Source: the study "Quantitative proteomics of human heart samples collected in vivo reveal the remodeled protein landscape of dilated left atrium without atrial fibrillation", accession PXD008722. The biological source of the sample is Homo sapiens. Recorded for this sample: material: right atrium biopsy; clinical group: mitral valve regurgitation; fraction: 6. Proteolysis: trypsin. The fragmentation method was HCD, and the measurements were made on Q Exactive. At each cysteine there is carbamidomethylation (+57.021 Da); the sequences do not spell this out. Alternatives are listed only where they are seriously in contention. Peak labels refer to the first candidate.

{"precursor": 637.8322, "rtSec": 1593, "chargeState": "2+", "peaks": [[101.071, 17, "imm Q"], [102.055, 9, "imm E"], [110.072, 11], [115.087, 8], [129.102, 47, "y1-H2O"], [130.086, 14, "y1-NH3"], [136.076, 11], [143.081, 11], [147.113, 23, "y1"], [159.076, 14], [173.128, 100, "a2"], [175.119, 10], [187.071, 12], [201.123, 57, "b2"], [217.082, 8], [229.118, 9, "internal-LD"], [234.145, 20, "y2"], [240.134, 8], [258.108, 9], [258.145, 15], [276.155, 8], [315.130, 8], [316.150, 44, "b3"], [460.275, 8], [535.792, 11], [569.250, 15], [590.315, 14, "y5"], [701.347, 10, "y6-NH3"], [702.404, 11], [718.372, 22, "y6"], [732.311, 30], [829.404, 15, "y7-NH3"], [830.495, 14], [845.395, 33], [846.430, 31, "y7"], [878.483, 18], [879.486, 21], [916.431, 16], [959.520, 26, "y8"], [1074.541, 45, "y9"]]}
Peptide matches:
  SLDLQQNEISK (prob. 0.99)
Mods: none
Molecular formula: C53H91N15O21
Monoisotopic mass: 1273.6514 Da
Intensity explained: 62%
Cleavages seen: 7 of 10
Source protein: Leucine-rich repeat-containing protein 17 (LRRC17, Q8N6Y2)
Position in protein: 109-119
Observed mass: 1273.650 Da
Probably co-isolated: DAQEKLELAEK/2 at m/z 637.34, with b2 187.071, y2 276.155, b3 315.130, y4 460.275, y6 702.404, y7 830.495